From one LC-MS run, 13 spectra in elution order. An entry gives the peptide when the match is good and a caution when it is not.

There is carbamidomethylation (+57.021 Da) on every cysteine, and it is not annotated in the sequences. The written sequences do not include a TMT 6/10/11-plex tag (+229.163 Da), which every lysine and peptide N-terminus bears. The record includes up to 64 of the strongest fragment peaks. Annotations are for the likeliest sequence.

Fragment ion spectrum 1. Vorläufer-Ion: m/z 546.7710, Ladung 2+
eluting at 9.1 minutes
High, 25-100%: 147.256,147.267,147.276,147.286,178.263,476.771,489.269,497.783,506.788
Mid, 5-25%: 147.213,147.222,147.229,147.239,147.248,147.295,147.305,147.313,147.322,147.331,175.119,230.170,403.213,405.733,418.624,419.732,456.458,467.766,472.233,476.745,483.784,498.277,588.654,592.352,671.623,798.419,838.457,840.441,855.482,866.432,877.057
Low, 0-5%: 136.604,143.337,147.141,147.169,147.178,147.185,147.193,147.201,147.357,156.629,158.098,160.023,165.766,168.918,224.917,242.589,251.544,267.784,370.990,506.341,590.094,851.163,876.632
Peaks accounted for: none made
Putative peptide: no confident match

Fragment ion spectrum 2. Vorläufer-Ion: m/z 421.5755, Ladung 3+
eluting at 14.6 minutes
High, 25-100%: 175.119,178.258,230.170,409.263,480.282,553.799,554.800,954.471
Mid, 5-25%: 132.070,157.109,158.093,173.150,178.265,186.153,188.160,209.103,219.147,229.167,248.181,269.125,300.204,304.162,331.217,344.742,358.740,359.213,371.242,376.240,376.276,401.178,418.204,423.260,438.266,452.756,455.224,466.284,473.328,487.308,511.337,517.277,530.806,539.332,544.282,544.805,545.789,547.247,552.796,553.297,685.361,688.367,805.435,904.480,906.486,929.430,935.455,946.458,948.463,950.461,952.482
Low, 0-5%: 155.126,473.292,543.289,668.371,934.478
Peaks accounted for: 175.12 y1 +R; 304.16 y2 +E; 547.25 y5 +ADG; 452.76 y6^2 +K; 359.21 b1 +E; 358.74 b2^2 +K; 480.28 b5^2 +ADG; 544.81 b6^2 +E; 157.11 y1-18; 158.09 y1-17; 331.22 a1; 230.17 intact tag
Putative peptide: EKADGER (prob. 30%)

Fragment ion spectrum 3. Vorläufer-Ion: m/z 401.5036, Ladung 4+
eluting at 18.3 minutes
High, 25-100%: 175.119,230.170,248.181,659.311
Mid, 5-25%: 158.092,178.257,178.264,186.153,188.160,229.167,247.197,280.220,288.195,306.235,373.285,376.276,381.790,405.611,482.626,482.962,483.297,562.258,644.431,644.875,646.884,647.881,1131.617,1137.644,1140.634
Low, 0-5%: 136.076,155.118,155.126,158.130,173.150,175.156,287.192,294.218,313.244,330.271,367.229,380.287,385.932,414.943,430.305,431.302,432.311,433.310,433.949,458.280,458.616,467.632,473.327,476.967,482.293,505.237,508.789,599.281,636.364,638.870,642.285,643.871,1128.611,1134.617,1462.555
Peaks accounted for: 175.12 y1 +R; 505.24 y5; 562.26 y6 +G; 659.31 y7 +P; 508.79 y8^2 +K; 294.22 b1^2 +K; 385.93 b5^3; 414.94 b6^3 +S; 433.95 b7^3 +G; 476.97 b8^3 +E; 158.09 y1-17; 642.29 y7-17; 230.17 intact tag
Putative peptide: KKPGGSGER (prob. 99%)
Elemental formula: C61[13C]12H126N17[15N]3O19; Mass error: +1.9 ppm; Bonds covered: 8 of 8

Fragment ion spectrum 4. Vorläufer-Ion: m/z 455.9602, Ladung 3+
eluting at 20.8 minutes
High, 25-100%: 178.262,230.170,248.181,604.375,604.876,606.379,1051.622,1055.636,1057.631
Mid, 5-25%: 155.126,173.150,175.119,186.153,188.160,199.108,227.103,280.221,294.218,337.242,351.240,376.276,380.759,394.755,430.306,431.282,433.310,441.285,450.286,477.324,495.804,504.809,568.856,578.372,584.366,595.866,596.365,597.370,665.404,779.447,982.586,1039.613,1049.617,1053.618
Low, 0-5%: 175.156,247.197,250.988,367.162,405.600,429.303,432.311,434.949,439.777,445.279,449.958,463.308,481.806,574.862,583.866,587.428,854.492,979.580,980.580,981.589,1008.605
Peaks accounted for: none made
Putative peptide: unassigned

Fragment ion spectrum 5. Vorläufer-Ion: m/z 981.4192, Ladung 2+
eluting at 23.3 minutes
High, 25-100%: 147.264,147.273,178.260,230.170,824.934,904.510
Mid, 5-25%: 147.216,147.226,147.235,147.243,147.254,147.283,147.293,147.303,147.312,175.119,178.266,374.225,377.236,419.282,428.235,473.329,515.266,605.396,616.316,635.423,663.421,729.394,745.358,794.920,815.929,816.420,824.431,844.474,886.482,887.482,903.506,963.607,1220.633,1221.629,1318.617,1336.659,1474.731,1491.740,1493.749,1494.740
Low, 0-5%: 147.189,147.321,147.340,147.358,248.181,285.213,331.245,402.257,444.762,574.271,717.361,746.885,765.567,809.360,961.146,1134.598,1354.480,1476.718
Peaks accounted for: none made
Putative peptide: none found

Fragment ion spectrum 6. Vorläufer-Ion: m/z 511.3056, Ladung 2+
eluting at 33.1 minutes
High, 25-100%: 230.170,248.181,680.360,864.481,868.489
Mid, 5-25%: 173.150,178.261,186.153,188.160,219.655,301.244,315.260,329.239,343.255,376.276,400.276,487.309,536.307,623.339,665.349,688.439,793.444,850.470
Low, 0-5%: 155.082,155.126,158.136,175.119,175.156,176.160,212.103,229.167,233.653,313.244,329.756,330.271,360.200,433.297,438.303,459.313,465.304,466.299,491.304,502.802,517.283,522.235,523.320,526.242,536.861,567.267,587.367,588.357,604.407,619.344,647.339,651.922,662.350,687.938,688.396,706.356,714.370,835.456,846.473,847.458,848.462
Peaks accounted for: none made
Putative peptide: not identified

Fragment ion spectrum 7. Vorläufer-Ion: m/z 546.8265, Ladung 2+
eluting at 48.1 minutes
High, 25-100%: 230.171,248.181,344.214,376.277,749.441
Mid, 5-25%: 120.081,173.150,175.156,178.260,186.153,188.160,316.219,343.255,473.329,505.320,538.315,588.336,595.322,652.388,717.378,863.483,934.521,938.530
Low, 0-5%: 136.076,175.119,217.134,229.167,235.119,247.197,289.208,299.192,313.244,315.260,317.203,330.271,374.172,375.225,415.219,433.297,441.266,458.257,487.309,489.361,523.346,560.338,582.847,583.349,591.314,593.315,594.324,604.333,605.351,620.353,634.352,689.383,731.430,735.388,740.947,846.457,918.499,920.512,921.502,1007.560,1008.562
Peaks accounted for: none made
Putative peptide: none found

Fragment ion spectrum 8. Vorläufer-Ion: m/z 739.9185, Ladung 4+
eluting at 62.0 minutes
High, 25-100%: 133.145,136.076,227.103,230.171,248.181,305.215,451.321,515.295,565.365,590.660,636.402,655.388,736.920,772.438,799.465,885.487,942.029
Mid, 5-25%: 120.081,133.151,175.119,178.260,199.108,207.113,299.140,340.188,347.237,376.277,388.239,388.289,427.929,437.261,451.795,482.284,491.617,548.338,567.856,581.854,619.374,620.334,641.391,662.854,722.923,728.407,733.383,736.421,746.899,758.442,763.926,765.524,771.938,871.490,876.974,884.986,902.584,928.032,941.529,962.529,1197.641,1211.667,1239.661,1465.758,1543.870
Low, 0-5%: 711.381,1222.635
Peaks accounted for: none made
Putative peptide: none found

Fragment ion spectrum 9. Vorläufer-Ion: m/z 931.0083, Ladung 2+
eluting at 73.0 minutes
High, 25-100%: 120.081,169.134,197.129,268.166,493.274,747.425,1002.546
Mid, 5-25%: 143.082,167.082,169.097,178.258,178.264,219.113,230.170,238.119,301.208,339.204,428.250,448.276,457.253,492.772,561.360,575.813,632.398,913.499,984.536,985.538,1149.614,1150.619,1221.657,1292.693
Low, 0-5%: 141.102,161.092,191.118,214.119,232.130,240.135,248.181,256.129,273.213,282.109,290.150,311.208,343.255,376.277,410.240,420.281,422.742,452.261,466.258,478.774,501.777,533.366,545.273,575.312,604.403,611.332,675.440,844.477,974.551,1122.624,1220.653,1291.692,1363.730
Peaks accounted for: none made
Putative peptide: no peptide assigned

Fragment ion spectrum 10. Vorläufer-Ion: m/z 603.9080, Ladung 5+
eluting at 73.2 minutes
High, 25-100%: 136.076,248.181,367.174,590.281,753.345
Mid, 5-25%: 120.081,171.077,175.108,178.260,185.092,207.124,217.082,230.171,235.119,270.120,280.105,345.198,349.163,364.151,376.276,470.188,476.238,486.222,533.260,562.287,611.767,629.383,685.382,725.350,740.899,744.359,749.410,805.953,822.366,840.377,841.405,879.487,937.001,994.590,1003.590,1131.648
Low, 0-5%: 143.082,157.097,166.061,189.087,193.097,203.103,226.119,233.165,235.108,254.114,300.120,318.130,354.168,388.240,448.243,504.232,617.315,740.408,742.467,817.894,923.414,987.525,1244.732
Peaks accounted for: none made
Putative peptide: unknown

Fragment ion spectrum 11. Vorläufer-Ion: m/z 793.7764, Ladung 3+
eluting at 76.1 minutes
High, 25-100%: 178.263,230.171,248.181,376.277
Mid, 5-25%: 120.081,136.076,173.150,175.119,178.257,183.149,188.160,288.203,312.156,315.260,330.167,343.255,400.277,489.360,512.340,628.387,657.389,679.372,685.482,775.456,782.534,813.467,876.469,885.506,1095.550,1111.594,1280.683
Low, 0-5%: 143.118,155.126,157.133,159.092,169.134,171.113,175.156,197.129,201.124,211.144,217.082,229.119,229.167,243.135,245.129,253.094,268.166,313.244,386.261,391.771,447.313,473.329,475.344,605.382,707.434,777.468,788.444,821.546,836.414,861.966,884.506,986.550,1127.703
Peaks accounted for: none made
Putative peptide: no reliable match

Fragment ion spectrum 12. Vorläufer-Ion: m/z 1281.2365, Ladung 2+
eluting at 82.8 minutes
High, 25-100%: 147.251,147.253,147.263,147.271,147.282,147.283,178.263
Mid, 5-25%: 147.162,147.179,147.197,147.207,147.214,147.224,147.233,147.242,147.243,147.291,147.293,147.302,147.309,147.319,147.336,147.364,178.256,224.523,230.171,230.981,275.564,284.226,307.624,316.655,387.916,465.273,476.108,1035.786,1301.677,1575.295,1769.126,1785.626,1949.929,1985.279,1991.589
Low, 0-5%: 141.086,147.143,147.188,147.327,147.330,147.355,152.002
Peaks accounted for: none made
Putative peptide: none found

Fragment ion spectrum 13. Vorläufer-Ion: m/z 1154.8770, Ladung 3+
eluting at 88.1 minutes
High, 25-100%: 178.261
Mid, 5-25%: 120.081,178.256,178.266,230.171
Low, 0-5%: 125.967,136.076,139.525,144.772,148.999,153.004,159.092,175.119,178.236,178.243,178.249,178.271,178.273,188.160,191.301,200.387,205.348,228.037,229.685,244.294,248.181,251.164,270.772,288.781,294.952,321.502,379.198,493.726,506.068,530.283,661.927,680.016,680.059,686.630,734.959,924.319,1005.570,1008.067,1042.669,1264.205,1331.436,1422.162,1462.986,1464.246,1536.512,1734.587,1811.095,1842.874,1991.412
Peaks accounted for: none made
Putative peptide: not identified

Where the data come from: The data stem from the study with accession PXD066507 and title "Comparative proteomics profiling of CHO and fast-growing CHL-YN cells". Sampled organism(s): Cricetulus griseus. Conditions of this sample: tmt channels: CHO-K1-IgG cells, CHL-YN-IgG cells, lung tissue (triplicates); fraction: 24. For digestion, trypsin was used. Run on Orbitrap Fusion Lumos, fragmented with HCD.